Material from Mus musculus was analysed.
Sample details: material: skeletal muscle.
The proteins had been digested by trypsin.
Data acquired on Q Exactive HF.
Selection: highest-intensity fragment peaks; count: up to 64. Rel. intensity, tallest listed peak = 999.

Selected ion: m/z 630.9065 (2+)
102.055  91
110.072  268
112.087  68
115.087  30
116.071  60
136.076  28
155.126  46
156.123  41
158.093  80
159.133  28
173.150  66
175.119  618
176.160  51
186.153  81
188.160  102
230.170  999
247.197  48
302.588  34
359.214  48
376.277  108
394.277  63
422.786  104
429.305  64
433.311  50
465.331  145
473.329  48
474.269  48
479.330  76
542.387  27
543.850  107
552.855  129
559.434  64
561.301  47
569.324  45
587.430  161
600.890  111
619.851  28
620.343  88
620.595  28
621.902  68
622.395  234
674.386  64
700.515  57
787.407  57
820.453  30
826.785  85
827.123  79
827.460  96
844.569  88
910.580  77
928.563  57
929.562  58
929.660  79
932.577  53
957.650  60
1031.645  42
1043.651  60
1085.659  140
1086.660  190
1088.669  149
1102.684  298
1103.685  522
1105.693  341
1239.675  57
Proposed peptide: (+229.16)-K(+229.16)LSGLER
Reliability: 0.98
Precursor error: +1.4 ppm
Intensity explained: 42%
Bonds covered: 6 of 6
Fragment ions: 230.170 (intact tag) | 175.119 (y1) | 622.395 (precursor-NH3++) | 587.430 (b1) | 543.850 (b6++) | 422.786 (b4++) | 102.055 (immonium E) | 844.569 (b4) | 158.093 (y1-NH3) | 929.660 (a5) | 479.330 (b5++) | 112.087 (immonium R-NH3) | 621.902 (precursor-H2O++) | 559.434 (a1) | 674.386 (y6) | 957.650 (b5) | 700.515 (b2) | 474.269 (y4) | 561.301 (y5)